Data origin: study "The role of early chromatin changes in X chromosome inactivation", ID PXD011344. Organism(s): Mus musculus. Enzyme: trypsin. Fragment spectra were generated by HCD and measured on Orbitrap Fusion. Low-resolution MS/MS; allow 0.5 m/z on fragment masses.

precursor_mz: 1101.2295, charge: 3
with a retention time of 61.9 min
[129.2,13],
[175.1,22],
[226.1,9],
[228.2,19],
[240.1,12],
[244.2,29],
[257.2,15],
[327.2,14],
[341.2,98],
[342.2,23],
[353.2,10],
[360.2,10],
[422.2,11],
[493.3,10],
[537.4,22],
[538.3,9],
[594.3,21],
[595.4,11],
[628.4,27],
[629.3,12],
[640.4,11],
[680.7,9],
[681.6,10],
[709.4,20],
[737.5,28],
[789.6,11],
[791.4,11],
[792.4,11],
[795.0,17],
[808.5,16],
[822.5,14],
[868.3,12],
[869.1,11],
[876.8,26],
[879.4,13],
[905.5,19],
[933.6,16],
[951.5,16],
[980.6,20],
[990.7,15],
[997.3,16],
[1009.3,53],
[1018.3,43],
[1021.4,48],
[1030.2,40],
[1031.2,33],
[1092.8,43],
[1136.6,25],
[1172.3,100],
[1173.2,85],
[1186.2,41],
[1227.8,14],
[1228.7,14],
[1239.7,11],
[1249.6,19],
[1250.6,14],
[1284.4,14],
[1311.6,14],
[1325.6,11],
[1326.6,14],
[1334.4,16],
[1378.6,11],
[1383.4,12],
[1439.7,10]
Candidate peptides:
#1 INVVNNHQAKQNLYDLDEDDDIVVPVPPK	0.90
Theoretical neutral mass: 3300.6626 Da; Precursor mass error: +1.2 ppm; Intensity explained: 28%; Backbone bonds with an ion: 11 of 28; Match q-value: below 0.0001; Protein: Polymerase delta-interacting protein 3 (Poldip3, Q8BG81); Residues: 169-197; Precursor neutral mass: 3300.667 Da; Stretches of unproven order: I1-N2, V4-H7, Q8-K10, Q11-L13, Y14-D15, L16-D21, P25-V26, P28-K29
Annotation:
y3 341.2
y19^2+ 1092.8
y2 244.2
b13^2+ 737.5
b15^2+ 876.8
y5 537.4
b2 228.2
b17^2+ or b9 990.7
b22^2+ 1284.4
b3 327.2
b11-H2O 1228.7
b21^2+ 1227.8
y1-H2O 129.2
b24^2+ 1383.4
b7 791.4
y2-H2O 226.1
y5 M+1 538.3